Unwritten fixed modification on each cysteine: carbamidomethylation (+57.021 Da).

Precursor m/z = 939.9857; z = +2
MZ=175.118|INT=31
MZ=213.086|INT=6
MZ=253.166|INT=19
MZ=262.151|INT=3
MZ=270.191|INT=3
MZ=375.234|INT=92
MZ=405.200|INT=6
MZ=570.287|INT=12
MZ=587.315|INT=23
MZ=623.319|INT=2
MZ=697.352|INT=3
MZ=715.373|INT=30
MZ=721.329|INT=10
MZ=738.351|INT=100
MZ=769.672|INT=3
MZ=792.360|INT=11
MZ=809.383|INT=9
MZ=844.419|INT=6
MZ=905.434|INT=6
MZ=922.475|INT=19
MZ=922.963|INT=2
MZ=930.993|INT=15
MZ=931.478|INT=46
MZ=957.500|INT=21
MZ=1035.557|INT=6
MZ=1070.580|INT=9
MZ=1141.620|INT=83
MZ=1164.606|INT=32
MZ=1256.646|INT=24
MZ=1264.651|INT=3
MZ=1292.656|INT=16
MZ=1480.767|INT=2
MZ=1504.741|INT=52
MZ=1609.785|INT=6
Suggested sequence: LRESHDAILEQPDISR
Certainty: secure
Competing matches: none
Theoretical neutral mass: 1877.9595 Da
Mass error: -1.4 ppm
Matched intensity: 98%
Bond coverage: 12 of 15
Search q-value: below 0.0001
Measured neutral mass: 1877.957 Da
Residues the ladder does not order: L1-R2, E3-S4, P12-D13
Peak labels:
MZ=175.118|INT=31 y1
MZ=213.086|INT=6 int. PD
MZ=253.166|INT=19 b2-NH3
MZ=262.151|INT=3 y2
MZ=270.191|INT=3 b2
MZ=375.234|INT=92 y3
MZ=405.200|INT=6 unassigned
MZ=570.287|INT=12 y5-NH3
MZ=587.315|INT=23 y5
MZ=623.319|INT=2 b5
MZ=697.352|INT=3 y12^2
MZ=715.373|INT=30 y6
MZ=721.329|INT=10 b6-NH3
MZ=738.351|INT=100 b6
MZ=769.672|INT=3 unassigned
MZ=792.360|INT=11 b7-NH3
MZ=809.383|INT=9 b7
MZ=844.419|INT=6 y7
MZ=905.434|INT=6 b8-NH3
MZ=922.475|INT=19 b8
MZ=922.963|INT=2 unassigned
MZ=930.993|INT=15 p-H2O^2
MZ=931.478|INT=46 p-NH3^2
MZ=957.500|INT=21 y8
MZ=1035.557|INT=6 b9
MZ=1070.580|INT=9 y9
MZ=1141.620|INT=83 y10
MZ=1164.606|INT=32 b10
MZ=1256.646|INT=24 y11
MZ=1264.651|INT=3 unassigned
MZ=1292.656|INT=16 b11
MZ=1480.767|INT=2 unassigned
MZ=1504.741|INT=52 b13
MZ=1609.785|INT=6 y14

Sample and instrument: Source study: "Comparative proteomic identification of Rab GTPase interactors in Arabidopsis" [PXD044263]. The sample material stems from Arabidopsis thaliana. The protease used was trypsin. The data come from Q Exactive.